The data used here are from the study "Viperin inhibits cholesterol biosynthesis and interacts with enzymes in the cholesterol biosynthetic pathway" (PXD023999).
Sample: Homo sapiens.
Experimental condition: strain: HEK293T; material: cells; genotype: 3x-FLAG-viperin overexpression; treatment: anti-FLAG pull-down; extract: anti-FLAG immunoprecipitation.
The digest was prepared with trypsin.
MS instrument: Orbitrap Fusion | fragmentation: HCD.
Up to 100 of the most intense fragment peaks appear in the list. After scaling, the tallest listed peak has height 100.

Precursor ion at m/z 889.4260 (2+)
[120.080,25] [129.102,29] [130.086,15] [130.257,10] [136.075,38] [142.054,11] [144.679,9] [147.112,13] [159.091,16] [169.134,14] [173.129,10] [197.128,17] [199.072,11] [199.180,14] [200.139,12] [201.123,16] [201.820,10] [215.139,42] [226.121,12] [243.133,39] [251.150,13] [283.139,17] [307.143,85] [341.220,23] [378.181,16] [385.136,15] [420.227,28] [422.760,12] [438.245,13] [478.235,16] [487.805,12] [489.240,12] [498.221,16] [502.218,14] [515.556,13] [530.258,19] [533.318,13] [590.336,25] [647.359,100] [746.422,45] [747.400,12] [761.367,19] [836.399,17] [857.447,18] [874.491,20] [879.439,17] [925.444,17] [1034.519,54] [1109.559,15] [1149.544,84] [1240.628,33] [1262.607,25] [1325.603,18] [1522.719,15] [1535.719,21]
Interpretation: LEGTDLDC[+57.0215]QVGGLIC[+57.0215]K [0.99]
Formula: C73H124N20O27S2
Monoisotopic mass: 1776.8386 Da
Intensity explained: 55%
Bond coverage: 12 of 15
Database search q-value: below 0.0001
From protein: Pre-mRNA-splicing factor ATP-dependent RNA helicase PRP16 (DHX38, Q92620)
Neutral mass: 1776.837 Da
Residues the ladder does not order: L1-E2, G3-D5
Peaks accounted for:
y1-H2O 129.102
y1-NH3 130.086
y1 147.112
a2 215.139
b2 243.133
y2 307.143
internal GGLI 341.220
y3 420.227
b5-H2O 498.221
y4 533.318
y5 590.336
y6 647.359
y7 746.422
y8-NH3 857.447
y8 874.491
y9 1034.519
y10 1149.544
y11 1262.607
y14 1535.719